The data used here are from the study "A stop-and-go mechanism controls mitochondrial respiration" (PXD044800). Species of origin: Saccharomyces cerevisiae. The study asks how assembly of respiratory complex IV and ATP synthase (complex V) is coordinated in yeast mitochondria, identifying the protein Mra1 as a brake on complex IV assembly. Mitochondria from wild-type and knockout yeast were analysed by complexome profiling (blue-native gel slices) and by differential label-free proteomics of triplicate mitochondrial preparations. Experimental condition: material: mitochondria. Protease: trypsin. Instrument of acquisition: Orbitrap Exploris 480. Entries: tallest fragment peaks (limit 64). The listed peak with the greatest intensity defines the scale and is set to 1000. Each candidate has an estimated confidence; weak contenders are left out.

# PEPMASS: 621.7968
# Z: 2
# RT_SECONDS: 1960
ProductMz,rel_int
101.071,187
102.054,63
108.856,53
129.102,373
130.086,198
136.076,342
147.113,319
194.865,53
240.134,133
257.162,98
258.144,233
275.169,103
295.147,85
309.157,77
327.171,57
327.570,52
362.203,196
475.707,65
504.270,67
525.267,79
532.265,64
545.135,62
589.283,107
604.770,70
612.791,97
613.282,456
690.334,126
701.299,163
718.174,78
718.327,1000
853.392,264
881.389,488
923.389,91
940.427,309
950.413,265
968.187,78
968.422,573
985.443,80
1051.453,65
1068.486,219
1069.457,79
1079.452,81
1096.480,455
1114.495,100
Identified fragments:
y1+: 147.113
y2+: 275.169
y3+: 362.203
y4+: 525.267
b4+: 532.265
b5+: 589.283
b5++: 295.147
b6+: 718.327
b7+: 881.389
b8+: 968.422
b9+: 1096.480
y1-H2O+: 129.102
y1-NH3+: 130.086
y2-H2O+: 257.162
y2-NH3+: 258.144
y9-NH3+: 1069.457
b6-NH3+: 701.299
b8-H2O+: 950.413
b8-H2O++: 475.707
b9-NH3+: 1079.452
a4+: 504.270
a6+: 690.334
a7+: 853.392
a8+: 940.427
a9+: 1068.486
precursor-H2O++: 612.791
precursor-NH3++: 613.282
imm Q: 101.071
imm E: 102.054
imm Y: 136.076
First choice: RFNNGEYSQK
Conf.: 0.99
Competing matches: none close
Mods: none
Theoretical neutral mass: 1241.5789 Da
Cleavages seen: 6 of 9
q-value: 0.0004
Protein match: Mitochondrial metalloendopeptidase OMA1 (OMA1, P36163)
Position in protein: 43-52
Precursor neutral mass: 1241.579 Da
Residues the ladder does not order: R1-N4